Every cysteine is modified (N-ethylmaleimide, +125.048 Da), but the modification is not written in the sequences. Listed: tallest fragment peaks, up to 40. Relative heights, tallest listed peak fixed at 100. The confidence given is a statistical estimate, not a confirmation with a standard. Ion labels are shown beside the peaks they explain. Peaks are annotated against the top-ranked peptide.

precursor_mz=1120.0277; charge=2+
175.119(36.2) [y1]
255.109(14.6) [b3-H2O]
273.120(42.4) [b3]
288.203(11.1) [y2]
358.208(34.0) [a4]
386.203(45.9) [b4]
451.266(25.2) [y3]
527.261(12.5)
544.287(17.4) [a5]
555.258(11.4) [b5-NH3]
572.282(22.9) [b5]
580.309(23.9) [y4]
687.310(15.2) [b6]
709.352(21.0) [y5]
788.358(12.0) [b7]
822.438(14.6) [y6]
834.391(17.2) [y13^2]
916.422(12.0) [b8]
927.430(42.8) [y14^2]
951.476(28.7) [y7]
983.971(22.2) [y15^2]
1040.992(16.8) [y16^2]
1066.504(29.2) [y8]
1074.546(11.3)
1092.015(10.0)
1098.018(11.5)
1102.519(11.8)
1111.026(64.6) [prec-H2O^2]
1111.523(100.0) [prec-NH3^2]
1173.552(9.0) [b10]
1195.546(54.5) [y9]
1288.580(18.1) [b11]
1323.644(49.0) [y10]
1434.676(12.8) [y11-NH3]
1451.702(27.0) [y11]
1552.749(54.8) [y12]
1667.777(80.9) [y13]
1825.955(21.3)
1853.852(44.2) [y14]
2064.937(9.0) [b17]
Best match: GTNLWDTQKEDEIEEYLR
Certainty: 0.99
Formula: C97H147N25O36
Theoretical neutral mass: 2238.0441 Da
Backbone bonds with an ion: 16 of 17
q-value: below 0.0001
Protein: Transcription elongation factor SPT5 (Spt5, Q9V460)
Precursor neutral mass: 2238.041 Da

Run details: Source organism: Drosophila melanogaster. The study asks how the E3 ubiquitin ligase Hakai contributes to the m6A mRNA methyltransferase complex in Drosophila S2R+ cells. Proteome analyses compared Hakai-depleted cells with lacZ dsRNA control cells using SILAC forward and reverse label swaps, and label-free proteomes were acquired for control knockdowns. S2R+ cells depleted by dsRNA over 6 days, MG132 for 6 h before RIPA lysis; SILAC heavy/light lysates mixed 1:1, in-gel trypsin digestion, C18 StageTips; LC-MS/MS on Q Exactive Plus, MaxQuant quantification. Sample details: strain: S2R+; material: cells; genotype: control knockdown (lacZ dsRNA). enzyme=trypsin. MS instrument: Q Exactive Plus | fragmentation: HCD.